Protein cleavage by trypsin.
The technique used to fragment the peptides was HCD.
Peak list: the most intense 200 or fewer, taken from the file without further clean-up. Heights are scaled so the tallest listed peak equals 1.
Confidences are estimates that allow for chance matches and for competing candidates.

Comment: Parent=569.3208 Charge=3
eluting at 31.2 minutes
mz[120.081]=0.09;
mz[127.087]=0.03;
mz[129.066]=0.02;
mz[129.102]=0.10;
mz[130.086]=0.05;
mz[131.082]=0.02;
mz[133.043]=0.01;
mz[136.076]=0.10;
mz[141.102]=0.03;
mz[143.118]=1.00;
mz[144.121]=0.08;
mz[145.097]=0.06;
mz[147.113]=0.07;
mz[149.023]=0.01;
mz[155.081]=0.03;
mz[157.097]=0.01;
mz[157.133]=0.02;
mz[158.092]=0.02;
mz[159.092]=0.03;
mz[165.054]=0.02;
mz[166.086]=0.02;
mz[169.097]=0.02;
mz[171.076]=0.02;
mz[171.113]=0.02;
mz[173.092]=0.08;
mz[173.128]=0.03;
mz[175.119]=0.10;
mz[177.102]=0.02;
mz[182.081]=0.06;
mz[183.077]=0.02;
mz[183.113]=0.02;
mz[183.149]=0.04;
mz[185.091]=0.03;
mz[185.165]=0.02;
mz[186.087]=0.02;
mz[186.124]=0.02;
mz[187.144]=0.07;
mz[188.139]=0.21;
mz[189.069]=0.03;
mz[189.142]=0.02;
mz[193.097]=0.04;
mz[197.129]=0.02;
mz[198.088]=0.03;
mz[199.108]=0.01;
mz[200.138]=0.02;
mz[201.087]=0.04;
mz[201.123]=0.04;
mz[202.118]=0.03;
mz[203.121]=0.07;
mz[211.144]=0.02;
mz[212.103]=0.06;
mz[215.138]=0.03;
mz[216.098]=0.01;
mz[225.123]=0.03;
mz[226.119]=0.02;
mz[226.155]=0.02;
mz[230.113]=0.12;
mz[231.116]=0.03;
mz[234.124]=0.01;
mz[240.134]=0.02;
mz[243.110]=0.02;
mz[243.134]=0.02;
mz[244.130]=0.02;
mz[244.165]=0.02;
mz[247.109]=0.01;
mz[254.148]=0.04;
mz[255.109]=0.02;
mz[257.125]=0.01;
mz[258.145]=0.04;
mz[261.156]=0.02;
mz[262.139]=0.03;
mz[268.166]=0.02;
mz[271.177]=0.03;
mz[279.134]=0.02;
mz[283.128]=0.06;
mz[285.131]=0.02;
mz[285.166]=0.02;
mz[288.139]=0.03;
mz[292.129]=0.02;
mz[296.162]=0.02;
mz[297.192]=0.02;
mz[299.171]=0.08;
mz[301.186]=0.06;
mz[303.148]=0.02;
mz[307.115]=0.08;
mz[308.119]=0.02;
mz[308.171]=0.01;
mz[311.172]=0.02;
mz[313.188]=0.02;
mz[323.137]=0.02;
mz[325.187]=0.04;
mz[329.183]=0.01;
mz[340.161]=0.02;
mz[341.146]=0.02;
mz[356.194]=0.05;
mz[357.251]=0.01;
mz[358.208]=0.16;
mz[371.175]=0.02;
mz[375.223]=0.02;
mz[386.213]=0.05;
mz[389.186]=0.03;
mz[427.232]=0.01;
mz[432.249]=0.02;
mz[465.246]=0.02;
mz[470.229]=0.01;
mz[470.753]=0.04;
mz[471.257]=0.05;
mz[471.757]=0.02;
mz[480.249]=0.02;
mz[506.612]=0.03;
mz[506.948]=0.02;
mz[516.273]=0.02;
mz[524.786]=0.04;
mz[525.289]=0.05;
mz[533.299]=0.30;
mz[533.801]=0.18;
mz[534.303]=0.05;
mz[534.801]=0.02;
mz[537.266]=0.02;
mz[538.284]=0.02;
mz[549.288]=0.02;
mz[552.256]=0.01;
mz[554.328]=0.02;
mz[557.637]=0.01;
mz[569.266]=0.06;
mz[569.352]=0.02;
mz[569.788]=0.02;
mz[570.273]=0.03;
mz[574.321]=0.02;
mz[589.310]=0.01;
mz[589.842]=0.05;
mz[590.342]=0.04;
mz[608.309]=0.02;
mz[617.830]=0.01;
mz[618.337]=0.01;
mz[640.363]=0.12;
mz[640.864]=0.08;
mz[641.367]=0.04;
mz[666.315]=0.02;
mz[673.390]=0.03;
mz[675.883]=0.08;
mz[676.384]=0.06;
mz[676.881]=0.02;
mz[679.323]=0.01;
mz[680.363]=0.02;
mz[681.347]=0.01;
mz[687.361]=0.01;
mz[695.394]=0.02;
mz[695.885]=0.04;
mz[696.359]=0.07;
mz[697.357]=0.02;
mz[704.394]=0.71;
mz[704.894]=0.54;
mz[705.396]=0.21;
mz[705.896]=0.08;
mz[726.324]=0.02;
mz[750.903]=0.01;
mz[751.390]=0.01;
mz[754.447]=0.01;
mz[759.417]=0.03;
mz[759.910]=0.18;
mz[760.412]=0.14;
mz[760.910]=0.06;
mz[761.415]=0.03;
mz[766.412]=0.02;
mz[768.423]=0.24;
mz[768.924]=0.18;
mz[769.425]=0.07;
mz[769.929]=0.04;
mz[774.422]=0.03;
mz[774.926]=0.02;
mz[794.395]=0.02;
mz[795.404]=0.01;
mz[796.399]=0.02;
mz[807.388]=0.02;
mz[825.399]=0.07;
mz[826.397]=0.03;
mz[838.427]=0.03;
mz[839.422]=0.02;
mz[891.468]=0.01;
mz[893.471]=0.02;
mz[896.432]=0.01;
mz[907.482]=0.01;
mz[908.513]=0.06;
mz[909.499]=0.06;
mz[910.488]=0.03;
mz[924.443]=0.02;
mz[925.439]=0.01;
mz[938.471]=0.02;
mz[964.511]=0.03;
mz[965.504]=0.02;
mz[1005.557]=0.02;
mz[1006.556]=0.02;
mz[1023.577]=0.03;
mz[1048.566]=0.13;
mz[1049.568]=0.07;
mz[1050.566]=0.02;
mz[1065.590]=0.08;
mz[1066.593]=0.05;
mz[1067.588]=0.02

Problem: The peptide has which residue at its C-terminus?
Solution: Arginine, symbol R.

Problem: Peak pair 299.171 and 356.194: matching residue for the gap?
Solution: With a residue mass of 57.021, glycine (G) matches the gap of 57.023.

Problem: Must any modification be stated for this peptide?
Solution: Yes. Reportable: carbamidomethylation on the N-terminus.

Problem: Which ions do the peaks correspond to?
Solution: 129.07: int(GA); 143.12: a1; 144.12: a1 isotope; 145.10: int(AT-CO); 155.08: int(AT-H2O); 158.09: y1-NH3; 171.11: b1; 173.09: int(AT); 175.12: y1; 183.15: int(IP-CO); 186.09: int(QG); 187.14: int(TI-CO); 197.13: int(TI-H2O); 211.14: int(IP); 212.10: int(PN); 215.14: int(TI); 230.11: int(GAT); 231.12: int(GAT) isotope; 243.11: int(NQ); 257.13: int(QGA); 271.18: a2; 299.17: b2; 325.19: int(PIN); 356.19: b3; 386.21: y3; 427.23: b4; 524.79: y9-NH3++; 525.29: y4-NH3; 533.30: y9++; 533.80: y9++ isotope; 534.30: y9++ 2nd isotope; 534.80: y9++ 3rd isotope; 589.84: y10++; 590.34: y10++ isotope; 640.36: y11++; 640.86: y11++ isotope; 641.37: y11++ 2nd isotope; 675.88: y12++; 676.38: y12++ isotope; 676.88: y12++ 2nd isotope; 695.39: y13-H2O++; 695.89: y13-NH3++; 704.39: y13++; 704.89: y13++ isotope; 705.40: y13++ 2nd isotope; 705.90: y13++ 3rd isotope; 759.42: y14-H2O++; 759.91: y14-NH3++; 760.41: y14-NH3++ isotope; 760.91: y14-NH3++ 2nd isotope; 761.42: y14-NH3++ 3rd isotope; 768.42: y14++; 768.92: y14++ isotope; 769.43: y14++ 2nd isotope; 769.93: y14++ 3rd isotope; 838.43: y7-NH3; 1048.57: y9-NH3; 1049.57: y9-NH3 isotope; 1050.57: y9-NH3 2nd isotope; 1065.59: y9; 1066.59: y9 isotope; 1067.59: y9 2nd isotope

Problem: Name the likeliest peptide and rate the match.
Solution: (cam)-IQGATIPINQARPNR [fairly confident]

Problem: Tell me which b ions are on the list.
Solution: b1, b2, b3 and b4.